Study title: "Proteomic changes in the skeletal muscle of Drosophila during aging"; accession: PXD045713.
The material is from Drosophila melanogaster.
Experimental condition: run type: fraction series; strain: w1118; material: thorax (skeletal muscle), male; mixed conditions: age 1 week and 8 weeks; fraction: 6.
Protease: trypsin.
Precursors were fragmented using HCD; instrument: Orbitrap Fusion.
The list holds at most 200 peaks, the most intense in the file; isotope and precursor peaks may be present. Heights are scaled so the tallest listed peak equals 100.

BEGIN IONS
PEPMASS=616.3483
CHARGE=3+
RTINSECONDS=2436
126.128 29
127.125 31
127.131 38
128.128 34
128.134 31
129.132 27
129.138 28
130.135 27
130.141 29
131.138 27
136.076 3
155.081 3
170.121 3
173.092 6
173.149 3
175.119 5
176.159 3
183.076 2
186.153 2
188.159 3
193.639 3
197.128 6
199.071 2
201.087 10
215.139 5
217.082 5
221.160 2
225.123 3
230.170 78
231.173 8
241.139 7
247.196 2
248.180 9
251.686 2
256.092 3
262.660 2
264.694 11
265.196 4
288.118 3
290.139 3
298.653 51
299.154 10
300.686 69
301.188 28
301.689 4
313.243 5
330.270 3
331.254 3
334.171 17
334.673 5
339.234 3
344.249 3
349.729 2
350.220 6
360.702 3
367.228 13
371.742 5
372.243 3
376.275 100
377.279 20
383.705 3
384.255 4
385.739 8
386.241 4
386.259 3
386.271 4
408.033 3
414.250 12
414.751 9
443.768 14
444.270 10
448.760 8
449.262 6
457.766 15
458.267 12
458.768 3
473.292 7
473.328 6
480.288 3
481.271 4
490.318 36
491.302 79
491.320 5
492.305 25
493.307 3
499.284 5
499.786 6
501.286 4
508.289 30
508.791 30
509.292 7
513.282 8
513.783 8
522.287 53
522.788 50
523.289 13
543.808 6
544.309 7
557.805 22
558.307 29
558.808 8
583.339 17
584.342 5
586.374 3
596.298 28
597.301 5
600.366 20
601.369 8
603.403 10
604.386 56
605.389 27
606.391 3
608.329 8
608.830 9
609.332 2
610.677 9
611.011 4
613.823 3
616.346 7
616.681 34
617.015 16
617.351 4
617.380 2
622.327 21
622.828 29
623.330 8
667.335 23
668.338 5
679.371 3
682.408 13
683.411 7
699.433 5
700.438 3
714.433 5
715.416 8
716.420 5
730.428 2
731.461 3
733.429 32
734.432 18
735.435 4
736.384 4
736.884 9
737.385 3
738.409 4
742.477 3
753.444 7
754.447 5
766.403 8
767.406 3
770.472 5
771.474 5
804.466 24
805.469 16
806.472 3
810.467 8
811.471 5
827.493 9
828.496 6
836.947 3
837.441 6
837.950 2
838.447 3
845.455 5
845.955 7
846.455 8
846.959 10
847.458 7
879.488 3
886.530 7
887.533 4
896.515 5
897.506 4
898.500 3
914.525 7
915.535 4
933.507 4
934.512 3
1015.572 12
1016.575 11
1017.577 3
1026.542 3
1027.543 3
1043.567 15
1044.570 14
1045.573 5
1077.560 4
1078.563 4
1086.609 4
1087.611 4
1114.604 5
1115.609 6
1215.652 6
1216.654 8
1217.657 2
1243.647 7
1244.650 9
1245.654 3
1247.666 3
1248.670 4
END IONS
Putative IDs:
#1 [TMT6plex]-RVDVAGSEAELDK[TMT6plex], probability 99%
Mods: a TMT 6/10/11-plex tag on the N-terminus and a TMT 6/10/11-plex tag on K13; Elemental formula: C73[13C]8H137N19[15N]2O27; Explained intensity: 72%; Bond coverage: 11 of 12; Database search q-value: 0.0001; Organism: Drosophila melanogaster; Residues whose order the peaks leave open: V2-D3
Labelled peaks: 126.128 (reporter ion), 127.125 (reporter ion), 127.131 (reporter ion), 128.128 (reporter ion), 128.134 (reporter ion), 129.132 (reporter ion), 129.138 (reporter ion), 130.135 (reporter ion), 130.141 (reporter ion), 131.138 (reporter ion), 173.092 (int. EA-CO), 183.076 (int. EA-H2O), 193.639 (b(1)^2), 199.071 (int. SE-H2O), 201.087 (int. EA), 217.082 (int. SE), 230.170 (tag ion), 231.173 (tag ion isotope), 288.118 (int. SEA), 300.686 (b(3)^2), 301.188 (b(3)^2 isotope), 301.689 (b(3)^2 2nd isotope), 350.220 (b(4)^2), 376.275 (y(1)), 377.279 (y(1) isotope), 385.739 (b(5)^2), 386.241 (b(5)^2 isotope), 386.271 (b(1)), 414.250 (b(6)^2), 414.751 (b(6)^2 isotope), 448.760 (b(7)-H2O^2), 449.262 (b(7)-H2O^2 isotope), 457.766 (b(7)^2), 458.267 (b(7)^2 isotope), 458.768 (b(7)^2 2nd isotope), 473.292 (y(2)-H2O), 491.302 (y(2)), 492.305 (y(2) isotope), 493.307 (y(2) 2nd isotope), 513.282 (b(8)-H2O^2), 513.783 (b(8)-H2O^2 isotope), 522.287 (b(8)^2), 522.788 (b(8)^2 isotope), 523.289 (b(8)^2 2nd isotope), 557.805 (b(9)^2), 558.307 (b(9)^2 isotope), 558.808 (b(9)^2 2nd isotope), 583.339 (b(3)-NH3), 584.342 (b(3)-NH3 isotope), 586.374 (y(3)-H2O), 600.366 (b(3)), 601.369 (b(3) isotope), 604.386 (y(3)), 605.389 (y(3) isotope), 606.391 (y(3) 2nd isotope), 610.677 (parent-NH3^3), 611.011 (parent-NH3^3 isotope), 616.346 (parent^3), 622.327 (b(10)^2), 622.828 (b(10)^2 isotope), 623.330 (b(10)^2 2nd isotope), 682.408 (b(4)-NH3), 683.411 (b(4)-NH3 isotope), 699.433 (b(4)), 700.438 (b(4) isotope), 715.416 (y(4)-H2O), 716.420 (y(4)-H2O isotope), 733.429 (y(4)), 734.432 (y(4) isotope), 735.435 (y(4) 2nd isotope), 736.384 (b(12)^2), 742.477 (a(5)), 753.444 (b(5)-NH3), 754.447 (b(5)-NH3 isotope), 770.472 (b(5)), 771.474 (b(5) isotope), 804.466 (y(5)), 805.469 (y(5) isotope), 806.472 (y(5) 2nd isotope), 810.467 (b(6)-NH3), 811.471 (b(6)-NH3 isotope), 827.493 (b(6)), 828.496 (b(6) isotope), 886.530 (a(7)), 887.533 (a(7) isotope), 896.515 (b(7)-H2O), 897.506 (b(7)-NH3), 914.525 (b(7)), 915.535 (b(7) isotope), 933.507 (y(6)), 934.512 (y(6) isotope), 1015.572 (a(8)), 1016.575 (a(8) isotope), 1017.577 (a(8) 2nd isotope), 1026.542 (b(8)-NH3), 1027.543 (b(8)-NH3 isotope), 1043.567 (b(8)), 1044.570 (b(8) isotope), 1045.573 (b(8) 2nd isotope), 1077.560 (y(8)), 1078.563 (y(8) isotope), 1086.609 (a(9)), 1087.611 (a(9) isotope), 1114.604 (b(9)), 1115.609 (b(9) isotope), 1215.652 (a(10)), 1216.654 (a(10) isotope), 1217.657 (a(10) 2nd isotope), 1243.647 (b(10)), 1244.650 (b(10) isotope), 1245.654 (b(10) 2nd isotope), 1247.666 (y(10)), 1248.670 (y(10) isotope)